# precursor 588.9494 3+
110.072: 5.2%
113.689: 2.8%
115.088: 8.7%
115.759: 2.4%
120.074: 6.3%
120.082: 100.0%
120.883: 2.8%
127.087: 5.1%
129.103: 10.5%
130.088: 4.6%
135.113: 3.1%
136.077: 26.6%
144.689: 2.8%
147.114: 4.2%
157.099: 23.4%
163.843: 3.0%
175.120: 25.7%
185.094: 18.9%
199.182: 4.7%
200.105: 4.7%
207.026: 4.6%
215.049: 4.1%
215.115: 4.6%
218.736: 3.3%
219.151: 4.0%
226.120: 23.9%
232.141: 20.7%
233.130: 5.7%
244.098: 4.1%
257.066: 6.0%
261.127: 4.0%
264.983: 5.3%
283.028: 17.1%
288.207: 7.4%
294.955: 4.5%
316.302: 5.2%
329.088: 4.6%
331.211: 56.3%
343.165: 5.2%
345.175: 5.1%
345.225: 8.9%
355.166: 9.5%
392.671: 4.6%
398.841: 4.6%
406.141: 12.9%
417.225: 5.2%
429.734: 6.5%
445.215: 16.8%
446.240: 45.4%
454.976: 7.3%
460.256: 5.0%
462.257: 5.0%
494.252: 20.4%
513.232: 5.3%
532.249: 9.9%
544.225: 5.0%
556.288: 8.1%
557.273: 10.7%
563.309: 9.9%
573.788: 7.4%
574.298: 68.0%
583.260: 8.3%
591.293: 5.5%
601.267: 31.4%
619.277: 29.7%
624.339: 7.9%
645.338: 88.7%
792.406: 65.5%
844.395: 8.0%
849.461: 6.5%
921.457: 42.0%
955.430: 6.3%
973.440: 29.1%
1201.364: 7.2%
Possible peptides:
1. SPPYSSPQEFAQDVGR	confident
Modified residues: none; Molecular formula: C77H113N21O27; Calculated mass: 1763.8115 Da; Error: +8.4 ppm; Share of listed intensity explained: 74%; Source protein: Transcription intermediary factor 1-beta (TRIM28, Q13263); Species: Homo sapiens
Ions assigned:
  120.082 F immonium
  645.338 y6
  574.298 y5
  792.406 y7
  331.211 y3
  446.240 y4
  921.457 y8
  601.267 b6-H2O
  619.277 b6
  973.440 b9
  136.077 Y immonium
  175.120 y1
  226.120 internal PQ
  157.099 a2
  232.141 y2
  185.094 b2
  445.215 b4
  557.273 y5-NH3
  532.249 b5
  355.166 internal PQE
  556.288 y5-H2O
  844.395 b8
  573.788 y10 2+
  955.430 b9-H2O
  233.130 internal PY-CO
  343.165 internal QDV
  200.105 internal AQ
  215.115 y2-NH3
  261.127 internal PY

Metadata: The origin of the sample is Homo sapiens. Fragmented using HCD.